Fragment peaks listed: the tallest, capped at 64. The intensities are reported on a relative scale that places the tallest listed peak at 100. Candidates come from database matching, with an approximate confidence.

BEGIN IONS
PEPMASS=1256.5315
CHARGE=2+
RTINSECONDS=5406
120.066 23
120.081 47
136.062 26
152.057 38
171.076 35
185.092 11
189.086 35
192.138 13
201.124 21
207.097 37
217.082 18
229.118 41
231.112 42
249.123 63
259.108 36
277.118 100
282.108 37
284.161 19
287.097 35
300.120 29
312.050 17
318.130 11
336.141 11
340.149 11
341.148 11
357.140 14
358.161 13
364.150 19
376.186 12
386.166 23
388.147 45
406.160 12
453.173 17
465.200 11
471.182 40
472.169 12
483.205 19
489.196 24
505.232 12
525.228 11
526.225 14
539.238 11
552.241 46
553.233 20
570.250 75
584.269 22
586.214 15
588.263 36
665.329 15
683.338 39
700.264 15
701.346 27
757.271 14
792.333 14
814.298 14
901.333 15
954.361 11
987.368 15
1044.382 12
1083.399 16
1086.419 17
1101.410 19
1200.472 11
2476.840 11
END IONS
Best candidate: GGGDTTVIGGPSGDDGGNSAEVEFEST
Estimated confidence: very likely, 90%
Also possible: none
Precursor mass error: -1.5 ppm | Share of listed intensity explained: 40% | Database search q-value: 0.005 | Protein match: GPI anchored protein, putative (AFUA_4G09600, Q4WPK6) | Cleavage: one end was not made by the enzyme
Marked peaks: 120.066 = y1, 120.081 = immonium F, 189.086 = y2-H2O, 207.097 = y2, 287.097 = b4, 318.130 = y3-H2O, 336.141 = y3, 340.149 = internal EVE-H2O, 357.140 = internal PSGD, 358.161 = internal EVE, 364.150 = internal FES, 376.186 = internal VEF, 388.147 = b5, 406.160 = internal EFE, 465.200 = y4-H2O, 471.182 = b6-H2O, 472.169 = internal PSGDD, 483.205 = y4, 489.196 = b6, 505.232 = internal EVEF, 570.250 = b7-H2O, 588.263 = b7, 683.338 = b8-H2O, 701.346 = b8

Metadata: Recorded for this sample: strain: CEA10; material: resting conidia. Protein cleavage by trypsin. The instrument was Q Exactive.